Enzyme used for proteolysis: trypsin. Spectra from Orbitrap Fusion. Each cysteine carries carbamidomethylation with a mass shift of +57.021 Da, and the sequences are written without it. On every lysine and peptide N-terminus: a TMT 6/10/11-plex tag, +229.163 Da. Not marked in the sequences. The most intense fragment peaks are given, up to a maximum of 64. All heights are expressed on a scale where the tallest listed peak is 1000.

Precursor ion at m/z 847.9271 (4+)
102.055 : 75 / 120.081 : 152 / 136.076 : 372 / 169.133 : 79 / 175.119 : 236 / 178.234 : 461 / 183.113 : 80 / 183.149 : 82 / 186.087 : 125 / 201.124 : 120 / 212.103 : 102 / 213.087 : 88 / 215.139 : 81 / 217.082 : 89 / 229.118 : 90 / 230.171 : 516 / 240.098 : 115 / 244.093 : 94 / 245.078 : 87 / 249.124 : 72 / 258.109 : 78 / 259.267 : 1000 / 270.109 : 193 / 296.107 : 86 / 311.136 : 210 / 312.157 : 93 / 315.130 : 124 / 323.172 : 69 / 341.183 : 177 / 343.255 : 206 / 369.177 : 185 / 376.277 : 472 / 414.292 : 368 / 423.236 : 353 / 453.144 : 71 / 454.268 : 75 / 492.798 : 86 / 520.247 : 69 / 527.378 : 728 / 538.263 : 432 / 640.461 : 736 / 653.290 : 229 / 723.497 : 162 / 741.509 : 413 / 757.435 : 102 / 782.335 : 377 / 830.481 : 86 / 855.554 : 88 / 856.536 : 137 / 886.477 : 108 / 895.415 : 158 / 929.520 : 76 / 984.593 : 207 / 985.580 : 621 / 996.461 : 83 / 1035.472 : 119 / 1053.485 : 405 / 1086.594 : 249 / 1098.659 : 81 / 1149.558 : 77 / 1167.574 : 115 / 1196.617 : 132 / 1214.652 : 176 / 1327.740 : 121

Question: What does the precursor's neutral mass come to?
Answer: 3387.679 Da [(m/z − 1.00728) × 4].

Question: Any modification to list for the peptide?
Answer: Yes. What should be reported: oxidation on M17 and deamidation on N23.

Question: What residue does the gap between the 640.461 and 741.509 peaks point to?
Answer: Here the gap is 101.048, a match for threonine (T) with its residue mass of 101.048.

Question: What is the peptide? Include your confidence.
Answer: LALITNELGQEVLCYEM(ox)LGTIEN(deam)DTFR [almost certain]

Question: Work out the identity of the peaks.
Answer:
mz,ion
175.119,y1
423.236,y3
538.263,y4
653.290,y5
782.335,y6
895.415,y7
996.461,y8
1053.485,y9
343.255,b1
414.292,b2
527.378,b3
640.461,b4
741.509,b5
855.554,b6
984.593,b7
520.247,y4-H2O
1035.472,y9-H2O
723.497,b5-H2O
186.087,GQ internal
201.124,EV-CO internal
215.139,IT internal
217.082,DT internal
229.118,EV internal
240.098,QE-H2O internal
244.093,NE internal
245.078,EN(deam) internal
249.124,TF internal
258.109,QE internal
315.130,GQE internal
453.144,CYE internal
102.055,imm E
120.081,imm F
136.076,imm Y
230.171,whole tag